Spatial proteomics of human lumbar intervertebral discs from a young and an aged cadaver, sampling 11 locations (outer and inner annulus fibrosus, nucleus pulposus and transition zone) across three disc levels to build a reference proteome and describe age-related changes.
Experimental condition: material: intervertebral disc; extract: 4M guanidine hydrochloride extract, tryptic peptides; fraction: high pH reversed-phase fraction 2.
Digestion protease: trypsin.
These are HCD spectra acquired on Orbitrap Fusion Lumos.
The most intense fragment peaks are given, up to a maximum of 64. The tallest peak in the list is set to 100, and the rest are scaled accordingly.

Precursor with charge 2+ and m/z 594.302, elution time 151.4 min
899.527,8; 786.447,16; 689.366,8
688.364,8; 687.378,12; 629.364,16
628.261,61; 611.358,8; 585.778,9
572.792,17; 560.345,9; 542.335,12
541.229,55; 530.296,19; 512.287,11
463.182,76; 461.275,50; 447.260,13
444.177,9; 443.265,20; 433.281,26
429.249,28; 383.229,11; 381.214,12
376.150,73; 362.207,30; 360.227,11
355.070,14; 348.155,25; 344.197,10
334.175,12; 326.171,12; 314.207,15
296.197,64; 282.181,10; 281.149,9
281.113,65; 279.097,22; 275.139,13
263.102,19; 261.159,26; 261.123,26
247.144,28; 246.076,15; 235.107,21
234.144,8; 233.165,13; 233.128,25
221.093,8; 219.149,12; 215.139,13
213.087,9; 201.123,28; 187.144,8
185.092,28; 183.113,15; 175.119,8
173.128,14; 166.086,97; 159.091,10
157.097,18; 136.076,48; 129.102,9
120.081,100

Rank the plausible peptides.
VTIFVSPYDF
Chance of being right: 0.99
Close rivals: none close

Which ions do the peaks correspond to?
Imm-F: 120.081
y1: 166.086
internal SPYD: 463.182
internal PYD: 376.150
y2: 281.113
b3-18: 296.197
y5: 628.261
y4: 541.229
b4: 461.275
Imm-Y: 136.076
internal TIF: 362.207
b2: 201.123
internal FV: 247.144
internal SP: 185.092
a4: 433.281
internal PY: 261.123
internal IF: 261.159
internal PY-28: 233.128
internal SPY: 348.155
internal YD: 279.097
b4-18: 443.265
y2-18: 263.102
internal SP-28: 157.097
b6-18: 629.364
b3: 314.207
b2-18: 183.113
a2: 173.128
internal TI: 215.139
internal IF-28: 233.165
internal IFVS: 447.260
internal FV-28: 219.149
b5-18: 542.335
internal FVS: 334.175
internal IFV: 360.227
internal TIF-18: 344.197
y3: 444.177
b5: 560.345
internal TI-28: 187.144

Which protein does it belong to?
Fibulin-7 (FBLN7, Q53RD9), residues 430 to 439.